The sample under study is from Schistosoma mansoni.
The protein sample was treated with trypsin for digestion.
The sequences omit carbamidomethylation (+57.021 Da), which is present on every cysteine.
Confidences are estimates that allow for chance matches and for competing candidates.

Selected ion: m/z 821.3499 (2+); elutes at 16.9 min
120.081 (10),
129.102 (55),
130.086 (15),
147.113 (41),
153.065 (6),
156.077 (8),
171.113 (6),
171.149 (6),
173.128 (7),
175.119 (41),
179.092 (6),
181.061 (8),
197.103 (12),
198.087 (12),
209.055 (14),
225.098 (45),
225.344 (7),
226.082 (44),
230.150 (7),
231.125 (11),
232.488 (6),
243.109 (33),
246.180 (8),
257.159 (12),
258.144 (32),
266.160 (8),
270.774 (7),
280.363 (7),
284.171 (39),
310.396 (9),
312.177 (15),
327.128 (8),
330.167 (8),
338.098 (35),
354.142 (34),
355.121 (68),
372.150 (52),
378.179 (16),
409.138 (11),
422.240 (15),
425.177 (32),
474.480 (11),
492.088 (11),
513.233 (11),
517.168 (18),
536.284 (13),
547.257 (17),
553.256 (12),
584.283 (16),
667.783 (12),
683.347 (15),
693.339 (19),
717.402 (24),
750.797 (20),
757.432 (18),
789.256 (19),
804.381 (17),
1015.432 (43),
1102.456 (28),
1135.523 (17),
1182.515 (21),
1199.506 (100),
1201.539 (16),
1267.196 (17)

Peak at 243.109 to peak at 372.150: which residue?
It works out to 129.041, which fits glutamate (E) (residue mass 129.043).

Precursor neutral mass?
The calculation (m/z − 1.00728) × 2 returns 1640.685 Da.

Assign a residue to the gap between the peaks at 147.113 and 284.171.
Observed difference: 137.058. Matching residue: histidine (H). Residue mass: 137.059.

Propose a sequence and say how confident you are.
QNEAPSGCDVANDHK
Estimated probability: 99%

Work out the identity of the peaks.
1199.51 is y(11); 355.12 is b(3)-NH3; 129.10 is y(1)-H2O; 372.15 is b(3); 225.10 is b(2)-H2O; 226.08 is b(2)-NH3; 1015.43 is y(9); 147.11 is y(1); 284.17 is y(2); 354.14 is b(3)-H2O; 243.11 is b(2); 425.18 is b(4)-H2O; 1102.46 is y(10); 517.17 is int PSGCD; 584.28 is y(5); 683.35 is y(6); 130.09 is y(1)-NH3; 266.16 is y(2)-H2O; 171.11 is int VA

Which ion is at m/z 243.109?
The peak at m/z 243.109 is assigned to b(2), which represents the first 2 residues (QN), charge 1+.